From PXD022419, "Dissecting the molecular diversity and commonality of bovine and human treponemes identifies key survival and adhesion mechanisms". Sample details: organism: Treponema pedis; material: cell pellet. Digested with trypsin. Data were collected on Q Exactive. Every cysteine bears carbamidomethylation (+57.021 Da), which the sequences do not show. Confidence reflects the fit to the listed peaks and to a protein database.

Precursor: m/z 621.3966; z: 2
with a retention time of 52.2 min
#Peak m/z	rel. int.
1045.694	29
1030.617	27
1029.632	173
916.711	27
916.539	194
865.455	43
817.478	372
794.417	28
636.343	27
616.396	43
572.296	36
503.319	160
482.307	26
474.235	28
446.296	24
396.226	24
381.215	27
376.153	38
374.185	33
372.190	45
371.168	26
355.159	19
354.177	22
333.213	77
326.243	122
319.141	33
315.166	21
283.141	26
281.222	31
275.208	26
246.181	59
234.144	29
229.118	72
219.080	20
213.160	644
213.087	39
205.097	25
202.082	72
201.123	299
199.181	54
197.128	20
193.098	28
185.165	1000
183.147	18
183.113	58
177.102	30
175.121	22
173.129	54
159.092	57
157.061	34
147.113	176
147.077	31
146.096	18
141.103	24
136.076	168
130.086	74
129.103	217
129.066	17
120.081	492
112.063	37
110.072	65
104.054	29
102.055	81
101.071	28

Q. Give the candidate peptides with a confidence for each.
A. VILVSNIGLSVK
Match confidence: 99%

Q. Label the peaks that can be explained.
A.
y1 147.11
y2 246.18
y3 333.21
y4 446.30
y5 503.32
y6 616.40
y8 817.48
y9 916.54
y10 1029.63
b2 213.16
b3 326.24
y1-H2O 129.10
y1-NH3 130.09
a2 185.17
int. LS-CO 173.13
int. LS-H2O 183.11
int. LS 201.12
int. SN 202.08
int. SNI 315.17
int. SNIG 372.19

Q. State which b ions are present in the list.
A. b2 and b3.

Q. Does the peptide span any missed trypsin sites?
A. It has none.

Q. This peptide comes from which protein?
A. Alpha-2-macroglobulin domain-containing protein (TPE_2584, S6A540, Treponema pedis), residues 528 to 539.